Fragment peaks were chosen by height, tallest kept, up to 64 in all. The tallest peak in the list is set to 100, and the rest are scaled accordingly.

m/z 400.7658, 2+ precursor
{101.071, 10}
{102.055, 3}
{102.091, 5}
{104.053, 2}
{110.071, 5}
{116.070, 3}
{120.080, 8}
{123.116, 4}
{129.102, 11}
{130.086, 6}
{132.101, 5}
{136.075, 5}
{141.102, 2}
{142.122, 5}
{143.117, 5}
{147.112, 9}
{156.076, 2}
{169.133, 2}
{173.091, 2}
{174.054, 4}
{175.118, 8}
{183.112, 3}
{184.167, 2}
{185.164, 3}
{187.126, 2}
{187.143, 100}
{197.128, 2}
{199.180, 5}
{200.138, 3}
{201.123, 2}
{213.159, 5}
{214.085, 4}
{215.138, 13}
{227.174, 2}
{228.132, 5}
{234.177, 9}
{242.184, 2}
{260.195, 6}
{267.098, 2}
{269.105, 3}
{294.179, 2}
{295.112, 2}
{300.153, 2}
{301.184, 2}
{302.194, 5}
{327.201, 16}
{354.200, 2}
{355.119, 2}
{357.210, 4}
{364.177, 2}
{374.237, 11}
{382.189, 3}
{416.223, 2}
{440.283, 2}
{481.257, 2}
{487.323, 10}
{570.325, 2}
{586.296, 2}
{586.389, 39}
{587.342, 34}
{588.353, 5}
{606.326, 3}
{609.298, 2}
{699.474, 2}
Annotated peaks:
- 129.10: y(1)-H2O
- 130.09: y(1)-NH3
- 147.11: y(1)
- 185.16: IV-CO internal
- 187.14: a(2)
- 197.13: b(2)-H2O
- 200.14: IN-CO internal
- 213.16: IV internal
- 215.14: b(2)
- 228.13: IN internal
- 242.18: y(2)-H2O
- 260.20: y(2)
- 327.20: VIN internal
- 357.21: y(3)-NH3
- 374.24: y(3)
- 440.28: IVIN internal
- 487.32: y(4)
- 586.39: y(5)
- 699.47: y(6)
Possible sequences:
1. TIVINLK - secure
Modifications: none
Calculated monoisotopic mass: 799.5167 Da
Error: +0.4 ppm
Intensity explained: 57%
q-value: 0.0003
From protein: ABC transporter substrate-binding protein (GXM18_26750, A0ABX6JJ88)
Neutral mass: 799.517 Da
Stretches of unproven order: none

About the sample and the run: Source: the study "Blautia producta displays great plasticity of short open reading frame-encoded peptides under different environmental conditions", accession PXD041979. The material is from Blautia producta ATCC 27340 = DSM 2950. Conditions of this sample: strain: DSM 2950; genome: CP039126; material: cells; time: exponential phase; medium: YCFA; extract: low-molecular-weight fraction, basic depletion (ACN/TEAB). The peptides result from digestion with trypsin. Ions fragmented via HCD.